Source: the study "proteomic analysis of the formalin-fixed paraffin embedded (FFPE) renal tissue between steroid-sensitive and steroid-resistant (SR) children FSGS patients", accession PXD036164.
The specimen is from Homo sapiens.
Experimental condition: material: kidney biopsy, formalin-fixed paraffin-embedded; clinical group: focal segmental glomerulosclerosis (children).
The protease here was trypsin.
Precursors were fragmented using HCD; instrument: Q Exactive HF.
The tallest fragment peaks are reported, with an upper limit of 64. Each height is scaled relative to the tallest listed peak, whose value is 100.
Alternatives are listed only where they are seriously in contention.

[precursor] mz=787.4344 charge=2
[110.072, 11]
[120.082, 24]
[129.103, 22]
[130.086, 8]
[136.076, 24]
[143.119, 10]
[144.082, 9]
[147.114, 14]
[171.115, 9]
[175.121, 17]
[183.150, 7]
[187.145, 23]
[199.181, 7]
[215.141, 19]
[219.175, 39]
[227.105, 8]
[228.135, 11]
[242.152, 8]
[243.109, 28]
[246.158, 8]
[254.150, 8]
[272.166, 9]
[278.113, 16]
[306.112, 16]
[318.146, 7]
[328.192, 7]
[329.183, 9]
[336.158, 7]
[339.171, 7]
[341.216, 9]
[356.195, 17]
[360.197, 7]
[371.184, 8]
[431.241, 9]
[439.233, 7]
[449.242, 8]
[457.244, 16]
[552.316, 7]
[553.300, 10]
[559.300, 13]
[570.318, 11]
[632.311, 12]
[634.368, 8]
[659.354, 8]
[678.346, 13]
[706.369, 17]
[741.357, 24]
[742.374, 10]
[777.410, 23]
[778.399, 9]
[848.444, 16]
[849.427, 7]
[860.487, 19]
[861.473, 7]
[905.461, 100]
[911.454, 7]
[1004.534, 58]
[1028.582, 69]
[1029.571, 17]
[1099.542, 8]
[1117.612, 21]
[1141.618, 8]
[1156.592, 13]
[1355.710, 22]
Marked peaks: 175.121 -> y1 +R, 360.197 -> y3 +GQ, 431.241 -> y4 +A, 559.300 -> y6 +GA, 706.369 -> y7 +F, 777.410 -> y8 +A, 848.444 -> y9 +A, 905.461 -> y10 +G, 1004.534 -> y11 +V, 1117.612 -> y12 +L, 215.141 -> b2 +TL, 329.183 -> b3 +N, 457.244 -> b4 +Q, 570.318 -> b5 +L, 439.233 -> b4-H2O, 552.316 -> b5-H2O, 553.300 -> b5-NH3, 187.145 -> a2, 228.135 -> internal-LN, 242.152 -> internal-QL, 243.109 -> internal-NQ, 356.195 -> internal-LNQ, 120.082 -> imm. F
Candidates, best first:
1) TLNQLVGAAFGAAGQR: firm, 99%
Mods: none
Formula: C68H112N22O21
Theoretical neutral mass: 1572.8372 Da
Share of listed intensity explained: 47%
Bond coverage: 12 of 15
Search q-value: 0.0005
Protein: Methylmalonate-semialdehyde/malonate-semialdehyde dehydrogenase [acylating], mitochondrial (ALDH6A1, Q02252)
Precursor neutral mass: 1572.854 Da
Stretches of unproven order: T1-L2, G11-A12, G14-Q15